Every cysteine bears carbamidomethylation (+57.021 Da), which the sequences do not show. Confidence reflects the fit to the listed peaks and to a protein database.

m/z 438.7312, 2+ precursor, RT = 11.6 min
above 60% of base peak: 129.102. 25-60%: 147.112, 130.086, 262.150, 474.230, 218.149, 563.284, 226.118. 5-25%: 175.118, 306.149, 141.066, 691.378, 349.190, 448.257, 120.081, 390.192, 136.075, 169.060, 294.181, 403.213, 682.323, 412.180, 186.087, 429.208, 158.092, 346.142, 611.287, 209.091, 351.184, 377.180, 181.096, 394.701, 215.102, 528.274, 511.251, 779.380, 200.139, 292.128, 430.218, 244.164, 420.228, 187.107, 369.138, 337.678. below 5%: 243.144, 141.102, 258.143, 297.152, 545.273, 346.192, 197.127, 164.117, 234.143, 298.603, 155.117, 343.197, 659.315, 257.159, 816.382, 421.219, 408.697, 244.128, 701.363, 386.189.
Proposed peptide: ANKDVMAK
Estimated probability: 0.99
Mods: none
Calculated monoisotopic mass: 875.4535 Da
Precursor error: -6.4 ppm
Bonds covered: 7 of 7
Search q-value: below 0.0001
From protein: Hepatoma-derived growth factor-related protein 2 (Hdgfl2, Q3UMU9)
Peak labels:
mz,ion
147.11,y1 +K
218.15,y2 +A
349.19,y3 +M
448.26,y4 +V
563.28,y5 +D
691.38,y6 +K
346.19,y6++
403.21,y7++ +N
186.09,b2 +AN
429.21,b4 +KD
528.27,b5 +V
659.32,b6 +M
129.10,y1-H2O
130.09,y1-NH3
200.14,y2-H2O
545.27,y5-H2O
337.68,y6-NH3++
394.70,y7-NH3++
169.06,b2-NH3
297.15,b3-NH3
412.18,b4-NH3
511.25,b5-NH3
158.09,a2
430.22,p-NH3++
187.11,internal-DV-CO
215.10,internal-DV
243.14,internal-NK
244.13,internal-KD
343.20,internal-KDV
346.14,internal-DVM

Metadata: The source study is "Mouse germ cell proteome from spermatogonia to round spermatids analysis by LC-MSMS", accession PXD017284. organism=Mus musculus. Conditions of this sample: material: male germ cells; fraction: fraction 1. Digestion protease: trypsin. MS instrument: Q Exactive HF | fragmentation: HCD.